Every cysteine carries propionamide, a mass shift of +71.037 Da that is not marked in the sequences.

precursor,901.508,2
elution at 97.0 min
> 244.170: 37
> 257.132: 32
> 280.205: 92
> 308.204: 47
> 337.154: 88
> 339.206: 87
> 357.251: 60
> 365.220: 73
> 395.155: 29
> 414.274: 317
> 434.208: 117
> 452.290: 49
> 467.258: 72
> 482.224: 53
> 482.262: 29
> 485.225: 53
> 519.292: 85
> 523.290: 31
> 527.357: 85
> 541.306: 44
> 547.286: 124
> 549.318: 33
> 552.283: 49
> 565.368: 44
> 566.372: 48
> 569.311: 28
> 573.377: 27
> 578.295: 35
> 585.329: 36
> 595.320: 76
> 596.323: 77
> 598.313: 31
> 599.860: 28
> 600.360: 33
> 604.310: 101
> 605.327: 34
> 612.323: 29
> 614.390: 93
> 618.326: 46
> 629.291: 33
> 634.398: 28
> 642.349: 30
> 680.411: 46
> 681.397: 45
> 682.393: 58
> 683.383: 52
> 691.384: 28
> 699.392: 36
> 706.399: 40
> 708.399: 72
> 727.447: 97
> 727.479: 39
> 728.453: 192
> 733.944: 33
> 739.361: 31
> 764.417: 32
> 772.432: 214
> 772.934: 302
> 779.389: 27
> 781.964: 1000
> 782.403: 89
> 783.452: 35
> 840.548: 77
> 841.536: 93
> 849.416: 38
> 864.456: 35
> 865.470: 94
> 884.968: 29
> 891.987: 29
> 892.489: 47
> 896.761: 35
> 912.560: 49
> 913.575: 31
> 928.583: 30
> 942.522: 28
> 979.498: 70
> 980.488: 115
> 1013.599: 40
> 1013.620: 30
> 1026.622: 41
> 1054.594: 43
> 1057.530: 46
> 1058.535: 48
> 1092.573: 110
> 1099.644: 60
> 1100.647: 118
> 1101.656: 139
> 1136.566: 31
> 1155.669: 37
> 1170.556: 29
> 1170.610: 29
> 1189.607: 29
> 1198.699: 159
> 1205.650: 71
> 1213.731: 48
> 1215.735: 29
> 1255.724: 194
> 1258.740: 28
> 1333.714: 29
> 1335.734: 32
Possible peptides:
1) [Gln->pyro-Glu]-QQPPLGPSSSLLSLPGLK | confident
Chemical formula: C82H136N20O25
Calculated monoisotopic mass: 1800.9986 Da
Cleavages seen: 11 of 17
Protein match: TBC1 domain family member 10B (TBC1D10B, Q4KMP7)
Location: 649-666
Matched peaks: 414.274 y4+, 527.357 y5+ +L, 614.390 y6+ +S, 727.479 y7+ +L, 840.548 y8+ +L, 1101.656 y11+ +SSS, 1198.699 y12+ +P, 599.860 y12++, 1255.724 y13+ +G, 781.964 y16++ +PPL, 337.154 b3+ +[Gln->pyro-Glu]-QQP, 434.208 b4+ +P, 547.286 b5+ +L, 604.310 b6+ +G, 1057.530 b11-H2O+, 1058.535 b11-NH3+, 1170.610 b12-H2O+, 519.292 a5+, 892.489 precursor-H2O++, 365.220 int. PPLG, 585.329 int. PSSSLL, 600.360 y12++ 13C

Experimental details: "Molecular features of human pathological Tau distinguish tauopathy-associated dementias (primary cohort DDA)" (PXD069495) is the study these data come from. Taxon: Homo sapiens. The sample: material: cerebral cortex; clinical group: Alzheimer disease; extract: sarkosyl-insoluble fraction. Proteins were subjected to digestion with trypsin. The instrument used was timsTOF Pro.